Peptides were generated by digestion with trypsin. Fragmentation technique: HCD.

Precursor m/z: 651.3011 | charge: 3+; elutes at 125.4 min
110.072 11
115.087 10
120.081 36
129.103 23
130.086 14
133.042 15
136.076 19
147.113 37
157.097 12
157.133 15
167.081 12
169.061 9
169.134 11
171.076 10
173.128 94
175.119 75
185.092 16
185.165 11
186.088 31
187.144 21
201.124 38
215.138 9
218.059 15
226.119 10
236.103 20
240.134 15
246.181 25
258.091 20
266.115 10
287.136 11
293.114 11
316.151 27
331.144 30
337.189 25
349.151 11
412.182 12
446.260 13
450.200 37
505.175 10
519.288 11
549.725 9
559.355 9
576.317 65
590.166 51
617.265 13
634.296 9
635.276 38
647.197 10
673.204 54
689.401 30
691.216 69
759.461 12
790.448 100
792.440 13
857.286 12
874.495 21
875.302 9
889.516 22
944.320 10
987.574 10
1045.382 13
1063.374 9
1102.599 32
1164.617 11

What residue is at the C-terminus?
The residue is lysine (K).

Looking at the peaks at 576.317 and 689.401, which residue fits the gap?
The residue matching the gap of 113.084 is leucine or isoleucine (L/I), residue mass 113.084.

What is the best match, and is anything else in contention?
PC(cam)C(cam)GDTPSSTVTLGC(cam)LVK (0.99)

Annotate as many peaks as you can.
790.448	y7
691.216	b6
576.317	y5
673.204	b6-H2O
590.166	b5
147.113	y1
689.401	y6
331.144	internal LGC(cam)
246.181	y2
129.103	y1-H2O
889.516	y8
258.091	b2
133.042	imm. C(cam)
130.086	y1-NH3
857.286	b8-H2O
1164.617	y11
944.320	b9-H2O
875.302	b8
1063.374	b10

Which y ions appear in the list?
y1, y2, y5, y6, y7, y8 and y11.

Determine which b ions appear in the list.
b2, b5, b6, b8 and b10.

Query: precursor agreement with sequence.
m/z calculated: 651.3022. Resulting error: -1.8 ppm.

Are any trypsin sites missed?
Zero missed sites.